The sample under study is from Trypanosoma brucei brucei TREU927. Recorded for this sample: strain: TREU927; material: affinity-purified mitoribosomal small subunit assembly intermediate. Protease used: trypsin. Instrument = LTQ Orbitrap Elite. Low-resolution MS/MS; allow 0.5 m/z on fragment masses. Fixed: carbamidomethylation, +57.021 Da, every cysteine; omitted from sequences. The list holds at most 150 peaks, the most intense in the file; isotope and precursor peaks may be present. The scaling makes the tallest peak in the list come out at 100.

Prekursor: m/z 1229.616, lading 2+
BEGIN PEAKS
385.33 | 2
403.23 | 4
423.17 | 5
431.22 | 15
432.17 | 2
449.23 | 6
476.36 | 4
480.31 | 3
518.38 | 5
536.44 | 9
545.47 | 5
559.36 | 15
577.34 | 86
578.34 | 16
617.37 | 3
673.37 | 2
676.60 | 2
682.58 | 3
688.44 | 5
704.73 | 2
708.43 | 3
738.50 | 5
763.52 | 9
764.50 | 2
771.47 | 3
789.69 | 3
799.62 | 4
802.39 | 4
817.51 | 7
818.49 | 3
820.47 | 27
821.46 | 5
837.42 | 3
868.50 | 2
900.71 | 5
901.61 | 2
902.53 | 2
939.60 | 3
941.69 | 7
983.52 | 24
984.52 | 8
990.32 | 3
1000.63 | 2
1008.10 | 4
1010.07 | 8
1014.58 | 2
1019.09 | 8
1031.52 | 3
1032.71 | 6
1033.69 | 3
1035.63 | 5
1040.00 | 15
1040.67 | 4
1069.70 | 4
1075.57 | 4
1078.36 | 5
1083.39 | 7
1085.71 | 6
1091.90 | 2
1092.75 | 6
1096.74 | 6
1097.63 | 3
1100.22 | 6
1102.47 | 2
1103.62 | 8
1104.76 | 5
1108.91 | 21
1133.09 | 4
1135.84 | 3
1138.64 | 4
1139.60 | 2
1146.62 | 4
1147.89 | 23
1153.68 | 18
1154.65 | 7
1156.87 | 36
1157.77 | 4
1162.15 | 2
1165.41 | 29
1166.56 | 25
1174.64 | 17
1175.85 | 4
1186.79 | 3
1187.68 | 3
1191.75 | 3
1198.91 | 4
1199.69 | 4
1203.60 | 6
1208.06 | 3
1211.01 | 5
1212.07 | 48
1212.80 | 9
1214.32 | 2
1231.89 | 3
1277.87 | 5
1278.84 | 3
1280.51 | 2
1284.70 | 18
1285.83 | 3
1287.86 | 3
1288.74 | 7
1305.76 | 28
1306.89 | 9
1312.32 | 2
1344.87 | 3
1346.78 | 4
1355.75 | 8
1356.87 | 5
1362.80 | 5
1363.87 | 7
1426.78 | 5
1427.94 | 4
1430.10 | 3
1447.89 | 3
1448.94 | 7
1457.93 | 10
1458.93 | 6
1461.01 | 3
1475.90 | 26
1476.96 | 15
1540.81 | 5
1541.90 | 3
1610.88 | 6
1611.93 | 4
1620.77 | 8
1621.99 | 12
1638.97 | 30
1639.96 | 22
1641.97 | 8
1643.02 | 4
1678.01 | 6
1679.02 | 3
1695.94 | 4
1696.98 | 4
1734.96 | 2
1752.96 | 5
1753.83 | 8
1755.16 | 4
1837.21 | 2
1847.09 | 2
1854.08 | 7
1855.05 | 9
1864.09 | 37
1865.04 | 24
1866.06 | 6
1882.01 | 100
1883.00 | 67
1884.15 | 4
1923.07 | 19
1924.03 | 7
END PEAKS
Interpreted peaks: 480.31: y4 | 577.34: y5 +P | 763.52: y7 +GE | 820.47: y8 +G | 983.52: y9 +Y | 1096.74: y10 +L | 1153.68: y11 +G | 1284.70: y12 +M | 1355.75: y13 +A | 1426.78: y14 +A | 1540.81: y15 +N | 1923.07: y19 | 1040.00: y20 2+ +R | 1108.91: y21 2+ +H | 1165.41: y22 2+ +L | 536.44: b4 | 817.51: b7 +PAL | 1032.71: b9 +TN | 1103.62: b10 +A | 1174.64: b11 +A | 1305.76: b12 +M | 1362.80: b13 +G | 1475.90: b14 +L | 1638.97: b15 +Y | 1695.94: b16 +G | 1752.96: b17 +G | 1882.01: b18 +E | 1156.87: b22 2+ | 559.36: y5-H2O | 688.44: y6-H2O | 518.38: b4-H2O | 799.62: b7-H2O | 1014.58: b9-H2O | 1085.71: b10-H2O | 1288.74: b12-NH3 | 1457.93: b14-H2O | 1621.99: b15-NH3 | 1678.01: b16-H2O | 1734.96: b17-H2O | 1864.09: b18-H2O | 1447.89: a14 | 1610.88: a15 | 578.34: y5 M+1 | 764.50: y7 M+1 | 818.49: b7 M+1 | 984.52: y9 M+1 | 1033.69: b9 M+1 | 1097.63: y10 M+1 | 1104.76: b10 M+1 | 1154.65: y11 M+1 | 1285.83: y12 M+1 | 1306.89: b12 M+1 | 1356.87: y13 M+1 | 1427.94: y14 M+1 | 1458.93: b14-H2O M+1 | 1476.96: b14 M+1 | 1541.90: y15 M+1 | 1639.96: b15 M+1 | 1679.02: b16-H2O M+1 | 1696.98: b16 M+1 | 1865.04: b18-H2O M+1 | 1883.00: b18 M+1 | 1924.03: y19 M+1
Putative IDs:
1. ELHRPALTNAAMGLYGGEPGFEK | 0.99
Modifications: none
Molecular formula: C109H168N30O33S
Backbone bonds with an ion: 18 of 22
From protein: Pentacotripeptide-repeat region of PRORP domain-containing protein (Tb08.4A8.560, Q57UW6)
Location: 69-91
Organism: Trypanosoma brucei
Neutral mass: 2457.217 Da
Residues the ladder does not order: P5-L7, G20-E22